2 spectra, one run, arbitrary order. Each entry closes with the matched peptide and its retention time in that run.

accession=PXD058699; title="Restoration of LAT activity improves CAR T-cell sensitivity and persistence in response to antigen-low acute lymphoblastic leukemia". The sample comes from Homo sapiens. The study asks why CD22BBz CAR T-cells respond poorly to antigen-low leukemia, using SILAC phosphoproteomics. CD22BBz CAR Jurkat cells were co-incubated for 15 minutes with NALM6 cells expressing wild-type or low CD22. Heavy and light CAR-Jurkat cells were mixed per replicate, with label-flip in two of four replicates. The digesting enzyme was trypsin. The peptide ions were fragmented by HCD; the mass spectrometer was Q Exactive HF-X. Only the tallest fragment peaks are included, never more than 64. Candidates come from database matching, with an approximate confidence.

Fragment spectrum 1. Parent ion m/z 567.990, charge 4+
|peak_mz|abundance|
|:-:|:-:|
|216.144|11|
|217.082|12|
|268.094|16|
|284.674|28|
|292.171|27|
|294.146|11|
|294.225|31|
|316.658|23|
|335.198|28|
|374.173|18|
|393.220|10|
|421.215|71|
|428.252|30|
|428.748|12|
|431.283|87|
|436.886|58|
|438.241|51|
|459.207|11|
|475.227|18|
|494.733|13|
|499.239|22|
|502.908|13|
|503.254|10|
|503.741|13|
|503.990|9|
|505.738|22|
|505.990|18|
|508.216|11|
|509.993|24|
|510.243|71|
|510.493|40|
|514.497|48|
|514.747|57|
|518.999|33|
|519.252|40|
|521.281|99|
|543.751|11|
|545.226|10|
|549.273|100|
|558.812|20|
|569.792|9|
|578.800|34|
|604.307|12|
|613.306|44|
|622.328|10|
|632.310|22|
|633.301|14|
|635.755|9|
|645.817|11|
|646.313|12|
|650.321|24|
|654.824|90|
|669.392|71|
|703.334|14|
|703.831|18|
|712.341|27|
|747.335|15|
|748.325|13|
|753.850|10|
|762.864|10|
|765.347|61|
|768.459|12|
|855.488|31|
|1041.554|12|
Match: R(+6)EEQTDT(ph)S(ph)DGESVTHHIR(+6) (prob. 0.90) or R(+6)EEQT(ph)DTS(ph)DGESVTHHIR(+6) (prob. 0.05)
Same sequence; the site is what is uncertain.
Marked peaks, assuming the first:
294.225,y2+
431.283,y3+
216.144,y3++
284.674,y4++
669.392,y5+
335.198,y5++
768.459,y6+
855.488,y7+
428.252,y7++
1041.554,y9+
521.281,y9++
578.800,y10++
292.171,b2+
421.215,b3+
549.273,b4+
650.321,b5+
765.347,b6+
569.792,y10-H2O++
613.306,y11-H3PO4++
632.310,b5-H2O+
316.658,b5-H2O++
747.335,b6-H2O+
748.325,b6-NH3+
374.173,b6-H2O++
393.220,a3+
622.328,a5+
217.082,internal TD
Retention time: 23.6 min

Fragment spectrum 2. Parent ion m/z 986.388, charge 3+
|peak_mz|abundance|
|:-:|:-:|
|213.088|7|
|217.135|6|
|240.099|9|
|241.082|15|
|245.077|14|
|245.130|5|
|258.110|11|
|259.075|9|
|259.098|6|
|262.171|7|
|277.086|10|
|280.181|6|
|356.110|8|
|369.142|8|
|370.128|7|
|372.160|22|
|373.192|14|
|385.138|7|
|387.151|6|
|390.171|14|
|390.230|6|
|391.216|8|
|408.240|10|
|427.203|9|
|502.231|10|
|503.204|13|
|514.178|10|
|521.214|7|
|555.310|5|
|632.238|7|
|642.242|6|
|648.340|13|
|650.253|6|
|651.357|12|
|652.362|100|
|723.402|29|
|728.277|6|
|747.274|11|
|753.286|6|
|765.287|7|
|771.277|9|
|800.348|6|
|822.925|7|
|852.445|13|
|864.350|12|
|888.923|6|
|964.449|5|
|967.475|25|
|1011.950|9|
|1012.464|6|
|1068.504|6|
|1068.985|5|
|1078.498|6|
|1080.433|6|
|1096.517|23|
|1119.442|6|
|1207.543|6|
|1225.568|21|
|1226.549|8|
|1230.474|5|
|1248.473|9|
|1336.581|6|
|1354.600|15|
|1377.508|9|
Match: EM(ox)LMEDVGS(ph)EEEQEEEDEAPFQEK(+4) (prob. 0.99)
Marked peaks:
280.181,y2+
408.240,y3+
555.310,y4+
652.362,y5+
723.402,y6+
852.445,y7+
967.475,y8+
1096.517,y9+
1225.568,y10+
1354.600,y11+
277.086,b2+
390.171,b3+
521.214,b4+
650.253,b5+
765.287,b6+
864.350,b7+
262.171,y2-H2O+
390.230,y3-H2O+
391.216,y3-NH3+
1078.498,y9-H2O+
1207.543,y10-H2O+
1336.581,y11-H2O+
213.088,b2-CH4SO+
259.075,b2-H2O+
372.160,b3-H2O+
503.204,b4-H2O+
632.238,b5-H2O+
747.274,b6-H2O+
800.348,b7-CH4SO+
1119.442,b10-H3PO4+
1248.473,b11-H3PO4+
217.135,internal PF-CO
240.099,internal EQ-H2O
245.077,internal ED
245.130,internal PF
258.110,internal EQ
369.142,internal EEQ-H2O
387.151,internal EEQ
502.231,internal PFQE
Retention time: 90.5 min